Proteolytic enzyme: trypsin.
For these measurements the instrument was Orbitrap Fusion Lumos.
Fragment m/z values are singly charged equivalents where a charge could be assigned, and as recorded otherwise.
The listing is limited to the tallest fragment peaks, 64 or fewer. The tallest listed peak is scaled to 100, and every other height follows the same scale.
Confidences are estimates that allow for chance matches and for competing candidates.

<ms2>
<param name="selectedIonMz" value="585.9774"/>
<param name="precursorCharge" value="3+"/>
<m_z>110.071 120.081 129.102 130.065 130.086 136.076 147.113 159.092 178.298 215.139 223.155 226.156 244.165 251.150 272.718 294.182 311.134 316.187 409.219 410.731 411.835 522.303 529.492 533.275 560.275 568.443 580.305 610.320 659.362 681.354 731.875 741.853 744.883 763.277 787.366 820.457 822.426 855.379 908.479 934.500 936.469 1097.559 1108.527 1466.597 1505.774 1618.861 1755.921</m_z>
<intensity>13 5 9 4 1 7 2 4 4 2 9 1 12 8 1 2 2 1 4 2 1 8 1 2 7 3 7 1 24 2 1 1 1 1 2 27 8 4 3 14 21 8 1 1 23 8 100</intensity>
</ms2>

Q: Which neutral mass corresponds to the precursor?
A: First m/z − 1.00728, then × 3: 1754.910 Da.

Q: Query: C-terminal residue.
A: K = lysine.

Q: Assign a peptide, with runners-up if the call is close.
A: {"HITGLHYNPITNTFK": "near certain"}

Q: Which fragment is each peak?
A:
110.071 → immonium H
120.081 → immonium F
129.102 → y1-H2O
130.086 → y1-NH3
136.076 → immonium Y
147.113 → y1
215.139 → int. IT
223.155 → a2
251.150 → b2
294.182 → y2
409.219 → b4
410.731 → y7++
522.303 → b5
580.305 → parent-NH3+++
610.320 → y5
659.362 → b6
681.354 → b12++
731.875 → b13++
744.883 → y13-NH3++
820.457 → y7
822.426 → b7
908.479 → a8
934.500 → y8
936.469 → b8
1097.559 → y9
1505.774 → y13
1618.861 → y14
1755.921 → parent

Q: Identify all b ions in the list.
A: b2, b4, b5, b6, b7, b8, b12 and b13.